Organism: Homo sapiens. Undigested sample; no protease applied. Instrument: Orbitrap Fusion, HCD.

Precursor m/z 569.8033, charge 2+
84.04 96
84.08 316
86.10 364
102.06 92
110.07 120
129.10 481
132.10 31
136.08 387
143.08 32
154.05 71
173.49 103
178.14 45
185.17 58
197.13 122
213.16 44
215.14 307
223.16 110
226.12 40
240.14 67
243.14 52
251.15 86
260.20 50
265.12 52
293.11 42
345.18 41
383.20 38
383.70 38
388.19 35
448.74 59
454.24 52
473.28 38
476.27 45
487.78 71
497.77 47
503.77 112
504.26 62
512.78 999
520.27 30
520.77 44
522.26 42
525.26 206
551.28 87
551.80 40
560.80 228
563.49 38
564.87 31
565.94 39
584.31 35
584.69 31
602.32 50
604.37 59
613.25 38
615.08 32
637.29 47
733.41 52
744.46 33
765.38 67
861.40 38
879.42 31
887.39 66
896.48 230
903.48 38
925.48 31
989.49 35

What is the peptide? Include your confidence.
ELYEKTDKL
Confidence: very high

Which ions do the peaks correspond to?
84.04 immonium E-H2O, 84.08 immonium K-NH3, 86.10 immonium L/I, 102.06 a1, 132.10 y1, 136.08 immonium Y, 215.14 a2, 243.14 b2, 260.20 y2, 345.18 int KTD, 388.19 b3-H2O, 448.74 y7^2+, 473.28 int KTDK, 476.27 y4, 504.26 b8^2+, 522.26 int YEKT, 560.80 precursor-H2O^2+, 604.37 y5, 733.41 y6, 861.40 b7-H2O, 879.42 b7, 896.48 y7, 989.49 b8-H2O